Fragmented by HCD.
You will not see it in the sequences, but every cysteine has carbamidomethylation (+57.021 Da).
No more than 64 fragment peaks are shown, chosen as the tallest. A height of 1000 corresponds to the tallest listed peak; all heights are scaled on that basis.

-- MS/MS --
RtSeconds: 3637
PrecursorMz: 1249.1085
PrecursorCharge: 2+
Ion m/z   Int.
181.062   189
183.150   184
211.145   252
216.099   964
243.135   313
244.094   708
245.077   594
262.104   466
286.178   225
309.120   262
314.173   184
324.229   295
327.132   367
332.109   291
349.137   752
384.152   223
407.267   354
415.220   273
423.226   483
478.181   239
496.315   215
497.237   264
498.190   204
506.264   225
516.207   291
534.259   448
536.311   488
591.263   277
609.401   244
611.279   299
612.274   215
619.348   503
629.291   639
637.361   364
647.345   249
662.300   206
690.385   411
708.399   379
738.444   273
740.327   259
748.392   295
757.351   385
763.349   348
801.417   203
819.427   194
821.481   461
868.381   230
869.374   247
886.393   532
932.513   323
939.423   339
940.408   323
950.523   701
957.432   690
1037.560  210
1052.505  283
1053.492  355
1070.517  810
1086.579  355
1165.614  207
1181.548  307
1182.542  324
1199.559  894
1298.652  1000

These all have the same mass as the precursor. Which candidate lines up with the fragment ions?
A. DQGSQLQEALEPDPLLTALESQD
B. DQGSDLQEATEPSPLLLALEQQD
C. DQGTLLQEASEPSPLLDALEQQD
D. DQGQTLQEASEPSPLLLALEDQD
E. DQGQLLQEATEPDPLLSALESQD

(A)
The number of matched b and y ions is 16 for A, 2 for B, 2 for C, 2 for D and 6 for E.

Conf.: near certain
Labelled peaks:
| m/z | ion |
|---|---|
| 183.15 | internal-PL-CO |
| 211.15 | internal-PL |
| 216.10 | a2 |
| 243.14 | internal-LE |
| 244.09 | b2 |
| 245.08 | y2-NH3 |
| 262.10 | y2 |
| 286.18 | internal-LTA |
| 314.17 | internal-EAL |
| 324.23 | internal-PLL |
| 332.11 | y3-NH3 |
| 349.14 | y3 |
| 415.22 | internal-TALE |
| 423.23 | internal-PDPL |
| 478.18 | y4 |
| 496.32 | internal-PLLTA |
| 516.21 | b5 |
| 536.31 | internal-PDPLL |
| 591.26 | y5 |
| 609.40 | internal-PLLTAL |
| 611.28 | b6-H2O |
| 629.29 | b6 |
| 637.36 | internal-PDPLLT |
| 662.30 | y6 |
| 740.33 | b7-NH3 |
| 757.35 | b7 |
| 763.35 | y7 |
| 868.38 | b8-H2O |
| 869.37 | b8-NH3 |
| 886.39 | b8 |
| 939.42 | b9-H2O |
| 940.41 | b9-NH3 |
| 957.43 | b9 |
| 1052.51 | b10-H2O |
| 1053.49 | b10-NH3 |
| 1070.52 | b10 |
| 1086.58 | y10 |
| 1181.55 | b11-H2O |
| 1182.54 | b11-NH3 |
| 1199.56 | b11 |
| 1298.65 | y12 |